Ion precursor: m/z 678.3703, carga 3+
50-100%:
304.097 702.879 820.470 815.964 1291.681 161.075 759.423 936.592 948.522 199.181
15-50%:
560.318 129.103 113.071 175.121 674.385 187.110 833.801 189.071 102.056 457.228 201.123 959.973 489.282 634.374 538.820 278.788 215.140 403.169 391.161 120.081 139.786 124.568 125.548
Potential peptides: {"GMDVLLIDDIQFLAGKER": 0.90}
Modifications: none
Molecular formula: C90H149N23O28S
Calculated monoisotopic mass: 2032.0663 Da
Explained intensity: 59%
Bonds covered: 11 of 17
Identified fragments:
b3 304.097
y12++ 702.879
y7 820.470
y14++ 815.964
y11 1291.681
a2 161.075
y13++ 759.423
y8 948.522
y5 560.318
y1 175.121
b2 189.071
immonium E 102.056
int LIDD 457.228
y4 489.282
b4 403.169
immonium F 120.081

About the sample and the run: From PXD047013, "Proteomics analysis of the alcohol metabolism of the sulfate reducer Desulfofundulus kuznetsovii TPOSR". Organism of origin: Desulfofundulus sp. TPOSR. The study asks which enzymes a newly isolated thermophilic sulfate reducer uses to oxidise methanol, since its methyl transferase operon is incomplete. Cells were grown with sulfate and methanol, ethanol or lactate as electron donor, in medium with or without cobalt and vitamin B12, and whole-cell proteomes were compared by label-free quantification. Recorded for this sample: strain: TPOSR (DSM 110707); genome: GCF_011393055.1; material: cells; treatment: lactate (20 mM) as electron donor; time: mid-exponential phase. The protease here was trypsin. Mass spectrometer: Orbitrap Exploris 480. Fragmentation method: HCD.